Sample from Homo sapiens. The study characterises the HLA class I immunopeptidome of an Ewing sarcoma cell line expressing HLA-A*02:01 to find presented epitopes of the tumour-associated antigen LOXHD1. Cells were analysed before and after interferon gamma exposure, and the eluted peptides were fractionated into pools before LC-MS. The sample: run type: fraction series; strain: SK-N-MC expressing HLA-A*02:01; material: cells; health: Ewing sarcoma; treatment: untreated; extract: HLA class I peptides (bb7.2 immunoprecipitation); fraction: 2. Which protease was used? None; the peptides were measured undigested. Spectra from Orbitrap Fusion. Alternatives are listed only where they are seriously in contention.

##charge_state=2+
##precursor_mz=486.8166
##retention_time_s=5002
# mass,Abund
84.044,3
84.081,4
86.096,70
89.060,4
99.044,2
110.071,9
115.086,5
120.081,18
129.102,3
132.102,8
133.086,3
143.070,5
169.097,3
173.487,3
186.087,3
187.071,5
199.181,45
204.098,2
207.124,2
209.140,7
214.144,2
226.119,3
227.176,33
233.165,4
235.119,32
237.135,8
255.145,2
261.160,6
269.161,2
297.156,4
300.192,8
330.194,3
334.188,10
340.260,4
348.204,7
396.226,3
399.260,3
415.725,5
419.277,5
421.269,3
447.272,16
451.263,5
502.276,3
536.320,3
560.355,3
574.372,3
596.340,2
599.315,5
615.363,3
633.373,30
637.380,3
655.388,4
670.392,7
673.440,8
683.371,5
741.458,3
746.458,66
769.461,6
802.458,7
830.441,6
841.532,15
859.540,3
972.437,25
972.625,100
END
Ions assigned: 132.102 -> y1 +I | 300.192 -> y3 +PA | 399.260 -> y4 +V | 536.320 -> y5 +H | 633.373 -> y6 +P | 746.458 -> y7 +L | 859.540 -> y8 +I | 227.176 -> b2 +LI | 340.260 -> b3 +L | 574.372 -> b5 +PH | 673.440 -> b6 +V | 841.532 -> b8 +PA | 421.269 -> b8++ | 199.181 -> a2 | 972.625 -> parent | 169.097 -> internal PA | 207.124 -> internal PH-CO | 209.140 -> internal HV-CO | 235.119 -> internal PH | 237.135 -> internal HV | 334.188 -> internal PHV | 348.204 -> internal LPH | 447.272 -> internal LPHV | 502.276 -> internal PHVPA | 86.096 -> imm L/I | 110.071 -> imm H
Top candidate: LILPHVPAI
Probability: 99%
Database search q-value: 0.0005
Protein match: Small subunit processome component 20 homolog (UTP20, O75691)
Taxon: Homo sapiens